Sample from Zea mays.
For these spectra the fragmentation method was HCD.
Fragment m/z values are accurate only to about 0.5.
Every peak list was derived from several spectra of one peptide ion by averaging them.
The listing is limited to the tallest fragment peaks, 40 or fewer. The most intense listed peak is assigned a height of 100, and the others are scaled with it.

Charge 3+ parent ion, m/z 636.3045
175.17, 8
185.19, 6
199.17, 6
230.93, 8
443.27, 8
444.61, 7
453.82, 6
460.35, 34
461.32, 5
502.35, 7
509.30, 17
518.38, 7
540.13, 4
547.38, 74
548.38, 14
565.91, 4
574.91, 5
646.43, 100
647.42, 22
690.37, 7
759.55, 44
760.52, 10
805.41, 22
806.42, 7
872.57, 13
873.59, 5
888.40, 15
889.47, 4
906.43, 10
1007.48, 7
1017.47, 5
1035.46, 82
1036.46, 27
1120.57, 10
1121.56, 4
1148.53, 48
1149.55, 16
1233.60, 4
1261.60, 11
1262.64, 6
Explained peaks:
mz,ion
175.17,y_1 +R
460.35,y_4 +PST
230.93,y_4^2
547.38,y_5 +S
646.43,y_6 +V
759.55,y_7 +L
872.57,y_8 +L
502.35,b_4
690.37,b_6 +ST
805.41,b_7 +D
906.43,b_8 +T
453.82,b_8^2
1035.46,b_9 +E
518.38,b_9^2
1148.53,b_10 +L
574.91,b_10^2
1261.60,b_11 +L
443.27,y_4-NH3
888.40,b_8-H2O
1017.47,b_9-H2O
509.30,b_9-H2O^2
565.91,b_10-H2O^2
1120.57,a_10
461.32,y_4+i
548.38,y_5+i
647.42,y_6+i
760.52,y_7+i
806.42,b_7+i
873.59,y_8+i
889.47,b_8-H2O+i
1036.46,b_9+i
1149.55,b_10+i
1262.64,b_11+i
Suggested sequence: DRDDSTDTELLVSPSTR (0.99)
Mods: none; Monoisotopic mass: 1905.8916 Da; Explained intensity: 95%